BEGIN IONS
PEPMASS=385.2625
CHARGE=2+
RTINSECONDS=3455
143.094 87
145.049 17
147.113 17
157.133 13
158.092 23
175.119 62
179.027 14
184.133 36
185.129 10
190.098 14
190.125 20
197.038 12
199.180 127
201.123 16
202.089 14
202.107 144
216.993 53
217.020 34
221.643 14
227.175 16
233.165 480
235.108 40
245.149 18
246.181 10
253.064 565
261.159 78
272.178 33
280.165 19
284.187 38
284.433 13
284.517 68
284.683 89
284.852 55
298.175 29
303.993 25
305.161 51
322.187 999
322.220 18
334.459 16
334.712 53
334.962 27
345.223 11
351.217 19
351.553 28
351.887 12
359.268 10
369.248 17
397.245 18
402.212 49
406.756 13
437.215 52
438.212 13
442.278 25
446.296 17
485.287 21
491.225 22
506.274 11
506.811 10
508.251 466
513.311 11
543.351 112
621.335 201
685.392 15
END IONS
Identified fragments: 147.113 -> y1 +K; 246.181 -> y2 +V; 359.268 -> y3 +L; 446.296 -> y4 +S; 543.351 -> y5 +P; 272.178 -> y5 2+; 227.175 -> b2 +LI; 199.180 -> a2
Peptide matches:
- LIPSLVK - 0.90
Calculated monoisotopic mass: 768.5109 Da; Precursor mass error: -0.6 ppm; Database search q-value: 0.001

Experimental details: The sample originates from Bos taurus. Sample conditions: material: testes parenchyma. Proteolysis: trypsin. Spectra were acquired by HCD fragmentation; the instrument was Q Exactive.